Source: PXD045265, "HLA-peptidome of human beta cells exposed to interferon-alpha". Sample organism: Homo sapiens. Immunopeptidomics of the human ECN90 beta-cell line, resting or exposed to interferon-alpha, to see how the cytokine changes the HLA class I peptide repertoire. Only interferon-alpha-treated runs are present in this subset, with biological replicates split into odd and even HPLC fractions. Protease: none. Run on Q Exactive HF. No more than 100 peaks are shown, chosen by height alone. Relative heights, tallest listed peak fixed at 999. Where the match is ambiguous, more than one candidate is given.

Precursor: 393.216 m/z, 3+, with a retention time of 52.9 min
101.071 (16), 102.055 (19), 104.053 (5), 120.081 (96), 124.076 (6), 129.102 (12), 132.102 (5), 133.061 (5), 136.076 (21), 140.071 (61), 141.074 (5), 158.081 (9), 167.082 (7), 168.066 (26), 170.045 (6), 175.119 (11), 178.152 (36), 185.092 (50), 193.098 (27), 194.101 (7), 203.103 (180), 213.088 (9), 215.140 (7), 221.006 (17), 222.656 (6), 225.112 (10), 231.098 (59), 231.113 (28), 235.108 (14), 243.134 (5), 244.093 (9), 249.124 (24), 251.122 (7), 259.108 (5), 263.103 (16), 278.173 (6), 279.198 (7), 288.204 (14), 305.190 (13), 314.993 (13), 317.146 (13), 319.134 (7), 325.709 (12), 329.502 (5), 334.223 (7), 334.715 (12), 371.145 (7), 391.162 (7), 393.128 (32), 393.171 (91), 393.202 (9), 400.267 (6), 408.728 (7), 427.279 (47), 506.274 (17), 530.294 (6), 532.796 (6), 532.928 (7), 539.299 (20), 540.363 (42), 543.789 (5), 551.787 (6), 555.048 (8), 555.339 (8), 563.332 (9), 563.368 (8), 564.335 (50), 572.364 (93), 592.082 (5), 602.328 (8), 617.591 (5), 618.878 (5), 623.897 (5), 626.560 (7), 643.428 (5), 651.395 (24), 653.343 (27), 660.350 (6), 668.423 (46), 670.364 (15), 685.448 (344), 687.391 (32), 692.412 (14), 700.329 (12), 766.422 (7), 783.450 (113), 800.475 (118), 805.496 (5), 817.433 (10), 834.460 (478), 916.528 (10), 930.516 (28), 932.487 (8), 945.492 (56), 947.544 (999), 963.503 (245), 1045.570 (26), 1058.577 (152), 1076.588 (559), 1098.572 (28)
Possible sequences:
1) TEFDQLRRL (99%)
Mods: none
Molecular formula: C51H84N16O16
Calculated monoisotopic mass: 1176.6251 Da
Matched intensity: 60%
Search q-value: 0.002
Protein match: Protein mono-ADP-ribosyltransferase TIPARP (TIPARP, Q7Z3E1)
Organism: Homo sapiens
Precursor neutral mass: 1176.626 Da
Order taken from the database: none
Peak annotations: 101.071 is immonium Q | 102.055 is immonium E | 120.081 is immonium F | 132.102 is y1 | 203.103 is a2 | 213.088 is b2-H2O | 222.656 is y3++ | 231.098 is b2 | 235.108 is internal-FD-CO | 244.093 is internal-DQ | 263.103 is internal-FD | 279.198 is y4++ | 288.204 is y2 | 334.715 is y5-NH3++ | 391.162 is internal-FDQ | 427.279 is y3-NH3 | 540.363 is y4-NH3 | 668.423 is y5-NH3 | 685.448 is y5 | 783.450 is y6-NH3 | 800.475 is y6 | 930.516 is y7-NH3 | 947.544 is y7 | 1058.577 is y8-H2O | 1076.588 is y8